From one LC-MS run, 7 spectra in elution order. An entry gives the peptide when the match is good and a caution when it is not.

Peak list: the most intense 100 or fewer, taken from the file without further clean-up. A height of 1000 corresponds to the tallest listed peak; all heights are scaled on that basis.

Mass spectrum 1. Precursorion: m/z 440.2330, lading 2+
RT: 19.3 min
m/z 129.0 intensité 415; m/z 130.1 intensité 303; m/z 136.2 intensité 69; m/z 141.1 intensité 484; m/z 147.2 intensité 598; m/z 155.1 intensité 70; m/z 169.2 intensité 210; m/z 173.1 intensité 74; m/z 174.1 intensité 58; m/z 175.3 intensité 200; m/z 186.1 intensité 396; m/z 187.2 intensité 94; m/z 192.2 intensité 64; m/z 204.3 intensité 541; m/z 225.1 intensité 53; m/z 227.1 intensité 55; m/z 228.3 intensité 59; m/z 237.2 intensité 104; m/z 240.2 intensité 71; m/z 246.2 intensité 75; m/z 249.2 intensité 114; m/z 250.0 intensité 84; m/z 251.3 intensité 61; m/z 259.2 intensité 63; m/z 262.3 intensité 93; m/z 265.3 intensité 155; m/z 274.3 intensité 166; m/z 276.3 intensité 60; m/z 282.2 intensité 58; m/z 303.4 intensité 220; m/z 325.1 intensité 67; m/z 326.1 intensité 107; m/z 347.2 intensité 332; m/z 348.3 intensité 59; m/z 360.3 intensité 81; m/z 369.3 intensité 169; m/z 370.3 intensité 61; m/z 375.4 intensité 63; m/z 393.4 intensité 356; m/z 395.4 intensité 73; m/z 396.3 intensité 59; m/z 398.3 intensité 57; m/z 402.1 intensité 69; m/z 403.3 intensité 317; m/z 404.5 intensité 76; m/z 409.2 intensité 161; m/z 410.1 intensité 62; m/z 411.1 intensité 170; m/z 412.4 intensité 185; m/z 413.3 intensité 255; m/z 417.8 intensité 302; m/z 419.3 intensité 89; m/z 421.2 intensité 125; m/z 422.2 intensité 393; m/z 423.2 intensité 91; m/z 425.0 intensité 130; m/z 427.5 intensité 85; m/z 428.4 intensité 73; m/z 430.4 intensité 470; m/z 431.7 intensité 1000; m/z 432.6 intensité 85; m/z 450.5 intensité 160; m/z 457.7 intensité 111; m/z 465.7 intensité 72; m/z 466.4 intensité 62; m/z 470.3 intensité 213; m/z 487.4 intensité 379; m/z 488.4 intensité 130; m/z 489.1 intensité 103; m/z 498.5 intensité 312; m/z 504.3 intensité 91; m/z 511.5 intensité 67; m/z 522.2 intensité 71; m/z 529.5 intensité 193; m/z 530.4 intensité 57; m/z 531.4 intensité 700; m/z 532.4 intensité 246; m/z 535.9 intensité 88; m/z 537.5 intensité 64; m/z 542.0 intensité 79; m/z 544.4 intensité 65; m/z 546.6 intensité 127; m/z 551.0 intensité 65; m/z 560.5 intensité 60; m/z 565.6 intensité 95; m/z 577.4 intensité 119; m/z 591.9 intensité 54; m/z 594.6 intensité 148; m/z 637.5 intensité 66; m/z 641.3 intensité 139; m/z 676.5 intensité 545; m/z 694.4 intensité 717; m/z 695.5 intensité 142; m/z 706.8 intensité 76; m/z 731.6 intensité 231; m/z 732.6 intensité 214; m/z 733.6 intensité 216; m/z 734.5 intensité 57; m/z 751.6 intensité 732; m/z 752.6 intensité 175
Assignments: y1 = 147.2 | b1 = 186.1 | y2-H2O = 228.3 | y2 = 246.2 | y3-H2O = 375.4 | y3 = 393.4 | precursor-H2O++ = 431.7 | b4-NH3 = 470.3 | b4 = 487.4 | b4 iso1 = 488.4 | y5 = 637.5 | y6 = 694.4 | y6 iso1 = 695.5 | b6 = 733.6 | b6 iso1 = 734.5
Best match: [+57.0215]-KGEDFVK
Reliability: 35%
Could also be: K[+57.0215]GEDFVK (prob. 20%); KGED[+57.0215]FVK (prob. 10%); KGEDFVK[+57.0215] (prob. 5%)
The fragments leave the site open.
Measured neutral mass: 878.451 Da

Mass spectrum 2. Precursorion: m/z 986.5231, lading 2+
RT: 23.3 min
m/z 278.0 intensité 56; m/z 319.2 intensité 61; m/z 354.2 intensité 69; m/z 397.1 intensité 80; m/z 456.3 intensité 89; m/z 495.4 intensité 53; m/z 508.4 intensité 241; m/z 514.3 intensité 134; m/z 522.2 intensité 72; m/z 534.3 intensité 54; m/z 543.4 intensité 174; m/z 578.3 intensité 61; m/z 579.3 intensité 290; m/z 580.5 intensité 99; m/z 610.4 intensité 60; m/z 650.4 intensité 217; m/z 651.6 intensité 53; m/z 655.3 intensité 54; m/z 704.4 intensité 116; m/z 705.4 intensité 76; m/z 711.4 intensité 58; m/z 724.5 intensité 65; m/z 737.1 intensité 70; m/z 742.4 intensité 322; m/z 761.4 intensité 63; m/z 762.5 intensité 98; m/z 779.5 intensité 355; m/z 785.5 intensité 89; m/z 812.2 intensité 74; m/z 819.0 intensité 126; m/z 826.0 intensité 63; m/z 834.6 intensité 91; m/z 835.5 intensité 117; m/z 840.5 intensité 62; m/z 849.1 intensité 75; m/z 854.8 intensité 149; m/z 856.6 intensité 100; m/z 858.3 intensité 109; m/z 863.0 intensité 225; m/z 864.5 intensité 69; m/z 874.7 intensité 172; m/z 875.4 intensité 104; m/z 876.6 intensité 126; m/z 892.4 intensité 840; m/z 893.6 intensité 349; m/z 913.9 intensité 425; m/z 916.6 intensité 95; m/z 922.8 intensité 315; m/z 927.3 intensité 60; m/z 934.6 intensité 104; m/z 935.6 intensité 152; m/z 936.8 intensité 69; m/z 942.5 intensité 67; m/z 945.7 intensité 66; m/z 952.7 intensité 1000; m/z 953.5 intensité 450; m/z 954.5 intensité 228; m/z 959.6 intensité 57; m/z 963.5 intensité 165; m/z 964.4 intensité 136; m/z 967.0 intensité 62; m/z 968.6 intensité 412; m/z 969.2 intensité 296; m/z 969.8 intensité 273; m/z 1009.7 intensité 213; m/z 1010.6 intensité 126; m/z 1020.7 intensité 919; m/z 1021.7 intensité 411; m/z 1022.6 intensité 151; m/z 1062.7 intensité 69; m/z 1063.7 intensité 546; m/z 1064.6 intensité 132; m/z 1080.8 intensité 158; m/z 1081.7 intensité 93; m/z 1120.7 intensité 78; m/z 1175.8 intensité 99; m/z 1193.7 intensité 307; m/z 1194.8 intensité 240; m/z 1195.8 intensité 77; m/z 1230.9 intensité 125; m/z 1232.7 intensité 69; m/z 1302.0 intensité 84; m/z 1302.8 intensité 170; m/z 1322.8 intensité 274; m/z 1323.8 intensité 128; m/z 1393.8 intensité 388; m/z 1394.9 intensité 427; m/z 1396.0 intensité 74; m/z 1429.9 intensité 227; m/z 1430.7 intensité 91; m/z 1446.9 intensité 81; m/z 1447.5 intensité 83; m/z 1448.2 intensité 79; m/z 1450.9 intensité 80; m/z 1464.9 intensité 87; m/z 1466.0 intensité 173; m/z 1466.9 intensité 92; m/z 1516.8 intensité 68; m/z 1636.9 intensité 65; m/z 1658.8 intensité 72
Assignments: y3 = 319.2 | y4 = 456.3 | b4 = 508.4 | y5 = 543.4 | b5 = 579.3 | b5 iso1 = 580.5 | b6 = 650.4 | b6 iso1 = 651.6 | y7 = 742.4 | b7-H2O = 761.4 | b7-NH3 = 762.5 | b7 = 779.5 | a8 = 864.5 | b8 = 892.4 | b8 iso1 = 893.6 | y17++ = 922.8 | y9-H2O = 934.6 | y9 = 952.7 | y9 iso1 = 953.5 | b9 = 1020.7 | b9 iso1 = 1021.7 | y10-H2O = 1062.7 | y10-NH3 = 1063.7 | y10-NH3 iso1 = 1064.6 | y10 = 1080.8 | y10 iso1 = 1081.7 | y11 = 1193.7 | y11 iso1 = 1194.8 | b11 = 1230.9 | y12 = 1322.8 | y12 iso1 = 1323.8 | y13 = 1393.8 | b13 = 1429.9 | b13 iso1 = 1430.7 | y14-H2O = 1446.9 | y14 = 1464.9 | b14 = 1516.8 | b15-NH3 = 1636.9
Best match: KGQH[+57.0215]AAEIQPLAQSHATK
Reliability: 60%
Could also be: K[+57.0215]GQHAAEIQPLAQSHATK (prob. 10%)
The fragments leave the site open.
Measured neutral mass: 1971.032 Da

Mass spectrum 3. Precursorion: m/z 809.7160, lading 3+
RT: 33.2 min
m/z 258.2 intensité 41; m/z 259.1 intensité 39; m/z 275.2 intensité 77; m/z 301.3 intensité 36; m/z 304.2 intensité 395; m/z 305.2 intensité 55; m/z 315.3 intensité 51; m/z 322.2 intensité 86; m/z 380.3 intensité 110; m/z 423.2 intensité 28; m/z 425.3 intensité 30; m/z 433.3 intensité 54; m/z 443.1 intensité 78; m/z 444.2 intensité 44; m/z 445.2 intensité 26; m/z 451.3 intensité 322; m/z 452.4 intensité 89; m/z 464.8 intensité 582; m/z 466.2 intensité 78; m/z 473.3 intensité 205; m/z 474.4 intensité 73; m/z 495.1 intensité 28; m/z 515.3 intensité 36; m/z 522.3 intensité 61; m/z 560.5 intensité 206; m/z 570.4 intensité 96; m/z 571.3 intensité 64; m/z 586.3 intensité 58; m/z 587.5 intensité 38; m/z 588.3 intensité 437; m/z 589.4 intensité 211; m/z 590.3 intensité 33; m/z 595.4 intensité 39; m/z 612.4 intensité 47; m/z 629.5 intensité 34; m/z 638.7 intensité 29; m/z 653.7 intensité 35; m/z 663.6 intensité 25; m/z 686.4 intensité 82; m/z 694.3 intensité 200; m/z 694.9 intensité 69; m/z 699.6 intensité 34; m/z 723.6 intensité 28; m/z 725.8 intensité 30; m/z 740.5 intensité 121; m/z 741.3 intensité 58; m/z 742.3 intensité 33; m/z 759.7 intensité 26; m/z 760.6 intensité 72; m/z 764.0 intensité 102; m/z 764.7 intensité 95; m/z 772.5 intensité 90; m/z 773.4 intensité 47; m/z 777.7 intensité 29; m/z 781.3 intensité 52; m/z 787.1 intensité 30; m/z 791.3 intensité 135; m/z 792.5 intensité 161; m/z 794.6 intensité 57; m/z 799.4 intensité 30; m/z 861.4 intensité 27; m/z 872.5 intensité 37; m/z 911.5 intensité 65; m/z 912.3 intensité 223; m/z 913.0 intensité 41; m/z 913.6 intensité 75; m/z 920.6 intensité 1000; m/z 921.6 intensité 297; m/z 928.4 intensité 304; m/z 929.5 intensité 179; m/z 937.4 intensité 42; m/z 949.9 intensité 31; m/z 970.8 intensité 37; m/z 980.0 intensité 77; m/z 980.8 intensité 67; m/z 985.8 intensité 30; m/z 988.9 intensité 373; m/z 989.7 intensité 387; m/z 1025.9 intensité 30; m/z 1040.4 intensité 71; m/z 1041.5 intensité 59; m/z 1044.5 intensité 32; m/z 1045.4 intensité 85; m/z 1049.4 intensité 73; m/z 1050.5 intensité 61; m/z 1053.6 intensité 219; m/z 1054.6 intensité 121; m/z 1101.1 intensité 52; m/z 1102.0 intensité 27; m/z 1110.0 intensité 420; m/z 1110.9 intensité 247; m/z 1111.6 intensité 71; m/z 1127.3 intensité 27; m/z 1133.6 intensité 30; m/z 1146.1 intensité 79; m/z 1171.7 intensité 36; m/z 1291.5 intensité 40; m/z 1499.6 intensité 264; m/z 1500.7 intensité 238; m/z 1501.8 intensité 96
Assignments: b3-H2O = 304.2 | b3 = 322.2 | b4 = 451.3 | b4 iso1 = 452.4 | y9++ = 464.8 | y5 = 473.3 | y5 iso1 = 474.4 | y10++ = 522.3 | y11++ = 586.3 | b5 = 588.3 | b5 iso1 = 589.4 | y13++ = 694.3 | y20+++ = 740.5 | y21+++ = 764.0 | y17++ = 920.6 | y9 = 928.4 | y9 iso1 = 929.5 | y18++ = 988.9 | y19++ = 1053.6 | y20++ = 1110.0 | y11 = 1171.7 | b13 = 1499.6 | b13 iso1 = 1500.7
Best match: HALEHPEPESEQN[+0.9840]GLERPGSGR
Reliability: 90%
Modified residues: deamidation on N13
Chemical formula: C100H155N33O38
Measured neutral mass: 2426.126 Da

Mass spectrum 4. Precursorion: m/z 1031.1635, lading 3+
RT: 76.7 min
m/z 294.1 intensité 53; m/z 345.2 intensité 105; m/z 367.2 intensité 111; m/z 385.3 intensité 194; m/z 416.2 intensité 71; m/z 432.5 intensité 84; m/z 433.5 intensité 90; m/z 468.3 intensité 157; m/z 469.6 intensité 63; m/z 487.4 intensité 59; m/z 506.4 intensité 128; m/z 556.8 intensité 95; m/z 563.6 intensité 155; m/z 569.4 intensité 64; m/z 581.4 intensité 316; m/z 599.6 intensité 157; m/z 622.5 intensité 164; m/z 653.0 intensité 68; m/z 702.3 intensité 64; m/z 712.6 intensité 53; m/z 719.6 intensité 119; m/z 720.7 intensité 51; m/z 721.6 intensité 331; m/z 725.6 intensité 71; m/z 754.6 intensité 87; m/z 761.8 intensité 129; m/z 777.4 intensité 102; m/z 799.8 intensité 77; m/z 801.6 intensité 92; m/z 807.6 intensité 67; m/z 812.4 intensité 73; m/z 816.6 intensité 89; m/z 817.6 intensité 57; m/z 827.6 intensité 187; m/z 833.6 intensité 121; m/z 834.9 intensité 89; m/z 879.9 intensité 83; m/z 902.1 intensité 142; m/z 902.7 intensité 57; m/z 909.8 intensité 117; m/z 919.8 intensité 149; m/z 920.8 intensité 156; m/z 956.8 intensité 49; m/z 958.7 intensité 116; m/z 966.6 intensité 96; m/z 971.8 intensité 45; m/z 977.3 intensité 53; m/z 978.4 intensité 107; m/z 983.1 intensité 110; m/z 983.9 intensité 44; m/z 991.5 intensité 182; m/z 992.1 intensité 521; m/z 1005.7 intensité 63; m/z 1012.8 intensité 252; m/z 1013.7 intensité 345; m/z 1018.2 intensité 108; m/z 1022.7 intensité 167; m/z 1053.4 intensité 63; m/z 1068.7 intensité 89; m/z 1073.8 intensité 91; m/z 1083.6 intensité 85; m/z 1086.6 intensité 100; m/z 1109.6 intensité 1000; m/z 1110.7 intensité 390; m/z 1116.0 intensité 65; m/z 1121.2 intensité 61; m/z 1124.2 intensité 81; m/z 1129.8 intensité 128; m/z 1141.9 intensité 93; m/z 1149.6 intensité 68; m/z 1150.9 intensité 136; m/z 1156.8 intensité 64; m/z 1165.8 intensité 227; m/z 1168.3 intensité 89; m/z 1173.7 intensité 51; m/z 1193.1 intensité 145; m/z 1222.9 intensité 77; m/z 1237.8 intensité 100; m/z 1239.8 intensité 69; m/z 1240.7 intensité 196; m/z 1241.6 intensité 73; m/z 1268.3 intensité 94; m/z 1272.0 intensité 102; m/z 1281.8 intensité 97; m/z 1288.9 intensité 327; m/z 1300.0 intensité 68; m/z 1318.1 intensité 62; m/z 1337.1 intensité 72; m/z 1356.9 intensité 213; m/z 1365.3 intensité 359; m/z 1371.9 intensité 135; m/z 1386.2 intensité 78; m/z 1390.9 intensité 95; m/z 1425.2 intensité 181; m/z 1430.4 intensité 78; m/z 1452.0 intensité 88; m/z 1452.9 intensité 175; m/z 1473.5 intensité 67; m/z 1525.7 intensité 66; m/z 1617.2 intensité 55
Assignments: b6 = 719.6 | b6 iso1 = 720.7 | b7-NH3 = 816.6 | b7-NH3 iso1 = 817.6 | b7 = 833.6 | y16++ = 902.1 | b8 = 920.8 | y17++ = 958.7 | y9-NH3 = 1005.7 | y9 = 1022.7 | y10 = 1109.6 | y10 iso1 = 1110.7 | y21++ = 1129.8 | b21-H2O++ = 1156.8 | b21++ = 1165.8 | y23++ = 1268.3 | b12 = 1288.9 | b13 = 1452.0
Best match: VITNQYNSPTGLYSSENISNFNNAVESK picked at isotope +1
Reliability: 80%
Measured neutral mass: 3090.469 Da (M+1 peak)

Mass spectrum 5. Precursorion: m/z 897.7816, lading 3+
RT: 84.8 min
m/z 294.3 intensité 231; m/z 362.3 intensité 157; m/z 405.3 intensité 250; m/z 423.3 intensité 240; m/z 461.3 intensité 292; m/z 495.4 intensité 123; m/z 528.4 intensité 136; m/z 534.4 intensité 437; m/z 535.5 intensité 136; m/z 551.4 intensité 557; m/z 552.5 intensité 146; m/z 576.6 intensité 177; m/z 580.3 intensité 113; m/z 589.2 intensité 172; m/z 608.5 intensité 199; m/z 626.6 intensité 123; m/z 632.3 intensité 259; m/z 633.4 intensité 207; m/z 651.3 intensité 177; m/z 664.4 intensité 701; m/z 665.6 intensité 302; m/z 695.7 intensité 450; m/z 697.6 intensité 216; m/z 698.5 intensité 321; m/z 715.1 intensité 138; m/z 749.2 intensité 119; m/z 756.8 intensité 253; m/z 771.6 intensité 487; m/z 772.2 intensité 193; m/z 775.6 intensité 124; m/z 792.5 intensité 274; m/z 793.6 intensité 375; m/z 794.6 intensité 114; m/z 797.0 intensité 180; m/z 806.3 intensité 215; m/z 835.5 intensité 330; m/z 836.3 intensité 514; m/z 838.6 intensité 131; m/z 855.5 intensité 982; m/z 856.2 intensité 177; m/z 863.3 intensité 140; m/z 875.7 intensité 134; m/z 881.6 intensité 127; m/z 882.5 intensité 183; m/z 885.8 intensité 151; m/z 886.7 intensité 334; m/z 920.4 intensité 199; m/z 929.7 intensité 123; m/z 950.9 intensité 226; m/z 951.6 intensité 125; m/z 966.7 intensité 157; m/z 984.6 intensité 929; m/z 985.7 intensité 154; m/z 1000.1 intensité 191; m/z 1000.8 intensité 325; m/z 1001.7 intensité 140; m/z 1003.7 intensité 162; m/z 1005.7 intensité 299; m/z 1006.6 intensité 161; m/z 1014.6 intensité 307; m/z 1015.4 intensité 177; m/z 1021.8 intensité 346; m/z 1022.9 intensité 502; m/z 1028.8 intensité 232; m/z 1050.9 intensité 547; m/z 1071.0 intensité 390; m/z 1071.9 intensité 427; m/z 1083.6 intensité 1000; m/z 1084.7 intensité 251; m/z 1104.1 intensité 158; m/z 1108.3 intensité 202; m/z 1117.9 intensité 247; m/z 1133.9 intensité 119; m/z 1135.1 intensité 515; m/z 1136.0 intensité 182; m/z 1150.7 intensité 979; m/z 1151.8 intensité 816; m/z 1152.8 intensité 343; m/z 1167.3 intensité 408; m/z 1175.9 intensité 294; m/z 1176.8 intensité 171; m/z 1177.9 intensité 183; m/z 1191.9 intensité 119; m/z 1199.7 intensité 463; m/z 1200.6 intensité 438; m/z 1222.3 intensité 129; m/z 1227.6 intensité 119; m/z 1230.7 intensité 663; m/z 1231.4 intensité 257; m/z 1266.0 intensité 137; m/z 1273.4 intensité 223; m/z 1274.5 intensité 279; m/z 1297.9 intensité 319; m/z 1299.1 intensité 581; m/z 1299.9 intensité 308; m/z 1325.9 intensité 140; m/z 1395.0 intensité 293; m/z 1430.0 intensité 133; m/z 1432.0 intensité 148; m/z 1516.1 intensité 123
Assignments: y2 = 294.3 | y3-H2O = 405.3 | y3 = 423.3 | y4 = 551.4 | y4 iso1 = 552.5 | b11++ = 589.2 | b12++ = 632.3 | y5 = 664.4 | y5 iso1 = 665.6 | y11++ = 715.1 | b14++ = 771.6 | y6-NH3 = 775.6 | y6 = 792.5 | b15++ = 836.3 | y22+++ = 855.5 | y14++ = 881.6 | b17++ = 950.9 | b18-H2O++ = 1005.7 | b18++ = 1014.6 | y8 = 1021.8 | b19++ = 1071.0 | b20++ = 1135.1 | y9 = 1150.7 | y9 iso1 = 1151.8 | b21++ = 1199.7 | b22++ or y22-H2O++ = 1273.4 | y10 = 1297.9
Best match: KRIEGGSSN[+0.9840]VFSMFEQTQIQEFK
Reliability: 70%
Could also be: KR[+0.9840]IEGGSSNVFSMFEQTQIQEFK (prob. 10%)
The fragments leave the site open.
Measured neutral mass: 2690.323 Da

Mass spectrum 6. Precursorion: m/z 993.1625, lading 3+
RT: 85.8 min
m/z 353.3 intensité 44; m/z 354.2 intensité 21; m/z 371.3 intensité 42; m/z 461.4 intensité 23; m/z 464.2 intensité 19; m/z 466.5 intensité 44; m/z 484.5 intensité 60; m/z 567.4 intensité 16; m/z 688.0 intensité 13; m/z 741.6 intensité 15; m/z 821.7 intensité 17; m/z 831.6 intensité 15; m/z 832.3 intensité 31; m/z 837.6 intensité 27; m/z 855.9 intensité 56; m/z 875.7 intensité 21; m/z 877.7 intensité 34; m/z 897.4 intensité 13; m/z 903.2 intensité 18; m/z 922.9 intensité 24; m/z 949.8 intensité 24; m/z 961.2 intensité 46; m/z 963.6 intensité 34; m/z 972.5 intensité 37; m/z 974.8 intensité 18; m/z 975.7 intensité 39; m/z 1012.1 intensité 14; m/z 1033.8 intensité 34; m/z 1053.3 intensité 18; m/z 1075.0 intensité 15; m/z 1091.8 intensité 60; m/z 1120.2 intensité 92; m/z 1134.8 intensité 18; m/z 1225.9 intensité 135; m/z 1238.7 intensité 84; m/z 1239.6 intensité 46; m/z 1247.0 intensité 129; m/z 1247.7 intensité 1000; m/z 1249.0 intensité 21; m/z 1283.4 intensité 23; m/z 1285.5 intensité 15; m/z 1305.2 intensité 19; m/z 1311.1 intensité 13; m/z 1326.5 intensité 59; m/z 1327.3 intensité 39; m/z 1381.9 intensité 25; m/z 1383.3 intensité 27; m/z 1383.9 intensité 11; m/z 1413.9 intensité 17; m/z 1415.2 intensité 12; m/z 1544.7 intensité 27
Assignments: b4 = 461.4 | b9-NH3 = 972.5
Best match: IMSENLLTSIHILNVDTADIGEYQC[+57.0215]K
Reliability: 25%
Could also be: FIPQMTAGKC[+57.0215]IGAIAMTEPGAGSDLQGVR picked at isotope +1 (prob. 10%); FIPQMTAGKC[+57.0215]IGAIAMTEPGAGSDLQ[+0.9840]GVR (prob. 10%)
Measured neutral mass: 2976.466 Da

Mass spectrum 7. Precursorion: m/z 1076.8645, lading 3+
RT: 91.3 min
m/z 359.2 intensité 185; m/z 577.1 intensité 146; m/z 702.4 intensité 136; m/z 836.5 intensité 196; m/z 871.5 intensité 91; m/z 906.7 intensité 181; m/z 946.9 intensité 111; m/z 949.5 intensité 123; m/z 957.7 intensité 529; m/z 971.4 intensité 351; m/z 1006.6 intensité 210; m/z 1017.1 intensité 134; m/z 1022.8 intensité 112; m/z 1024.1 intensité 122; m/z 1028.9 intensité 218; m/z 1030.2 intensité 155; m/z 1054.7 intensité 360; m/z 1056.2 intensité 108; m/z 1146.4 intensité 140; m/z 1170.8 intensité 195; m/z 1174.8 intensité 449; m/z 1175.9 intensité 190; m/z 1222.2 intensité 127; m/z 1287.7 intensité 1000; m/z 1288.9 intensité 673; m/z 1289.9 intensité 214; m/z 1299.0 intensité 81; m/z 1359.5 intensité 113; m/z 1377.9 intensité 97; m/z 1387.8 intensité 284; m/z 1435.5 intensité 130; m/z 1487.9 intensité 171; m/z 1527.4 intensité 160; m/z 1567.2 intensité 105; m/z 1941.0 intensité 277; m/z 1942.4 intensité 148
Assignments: y3 = 359.2 | b7 = 836.5 | y8 = 957.7 | y17++ = 971.4 | y9-NH3 = 1054.7 | y10 = 1170.8 | b10 = 1174.8 | b10 iso1 = 1175.9 | b11 = 1287.7 | b11 iso1 = 1288.9 | b25++ = 1435.5 | y13 = 1487.9 | b27++ = 1527.4 | y17 = 1941.0
Best match: MQHLNPDPQLIPDQITTDVNPEC[+57.0215]LVSPR picked at isotope +1
Reliability: 35%
Could also be: MQHLNPDPQLIPDQ[+0.9840]ITTDVNPEC[+57.0215]LVSPR (prob. 25%); MQHLNPDPQ[+0.9840]LIPDQITTDVNPEC[+57.0215]LVSPR (prob. 10%); MQHLN[+0.9840]PDPQLIPDQITTDVNPEC[+57.0215]LVSPR (prob. 10%)
Measured neutral mass: 3227.572 Da (M+1 peak)

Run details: Organism(s): Mus musculus. Proteomic study of mouse soleus muscle under altered gravity (spaceflight, hypergravity and hindlimb unloading) to find gravity-responsive proteins linked to muscle and bone loss. Muscles from male C57BL/6J mice were analysed against matched controls, and soluble and insoluble protein fractions appear to have been measured separately. For digestion, trypsin was used. Fragmentation by CID; spectra measured on LTQ Orbitrap Elite. Fragment masses are of low resolution, good to about 0.5 m/z.